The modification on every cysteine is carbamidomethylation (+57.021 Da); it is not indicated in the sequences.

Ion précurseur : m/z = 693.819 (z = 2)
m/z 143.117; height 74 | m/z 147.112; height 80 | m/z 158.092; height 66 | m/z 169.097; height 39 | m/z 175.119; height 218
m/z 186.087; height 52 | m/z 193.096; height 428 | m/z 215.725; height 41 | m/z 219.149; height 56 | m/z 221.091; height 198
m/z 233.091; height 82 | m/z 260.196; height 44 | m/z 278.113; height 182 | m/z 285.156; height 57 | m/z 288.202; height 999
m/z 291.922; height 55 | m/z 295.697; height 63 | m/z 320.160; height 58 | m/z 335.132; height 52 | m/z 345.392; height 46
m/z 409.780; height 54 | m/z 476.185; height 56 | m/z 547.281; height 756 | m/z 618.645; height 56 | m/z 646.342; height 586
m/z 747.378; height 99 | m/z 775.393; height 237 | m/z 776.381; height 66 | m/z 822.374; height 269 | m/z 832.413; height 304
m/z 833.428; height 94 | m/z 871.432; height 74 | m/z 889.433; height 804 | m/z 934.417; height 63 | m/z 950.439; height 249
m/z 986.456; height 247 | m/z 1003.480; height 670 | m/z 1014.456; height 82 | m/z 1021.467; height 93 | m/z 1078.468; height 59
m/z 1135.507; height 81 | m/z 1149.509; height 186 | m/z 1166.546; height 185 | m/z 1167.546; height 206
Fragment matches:
175.119 → y1 +R
288.202 → y2 +I
547.281 → y5 +GSD
646.342 → y6 +V
775.393 → y7 +E
832.413 → y8 +G
889.433 → y9 +G
1003.480 → y10 +N
1166.546 → y11 +Y
221.091 → b2 +GY
158.092 → y1-NH3
871.432 → y9-H2O
986.456 → y10-NH3
1149.509 → y11-NH3
193.096 → a2
278.113 → internal YN
335.132 → internal YNG
1167.546 → y11 isotope
ID: GYYNGGEVGSDIR, probability 0.99
Mods: none | Chemical formula: C59H87N17O22 | Monoisotopic mass: 1385.6212 Da | Share of listed intensity explained: 76% | Backbone bonds with an ion: 9 of 12 | Protein: Adventurous gliding motility protein U (B9G79_14345, A0A1Z3NB59) | Position in protein: 1047-1059 | Neutral mass: 1385.623 Da | Residues the ladder does not order: G1-Y2, G9-D11

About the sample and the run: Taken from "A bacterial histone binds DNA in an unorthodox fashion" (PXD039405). Conditions of this sample: organism: Bdellovibrio bacteriovorus; material: cells; extract: whole cell extract; method: Q Exactive, HCD, 120 min gradient. Digestion protease: trypsin. Fragmented using HCD.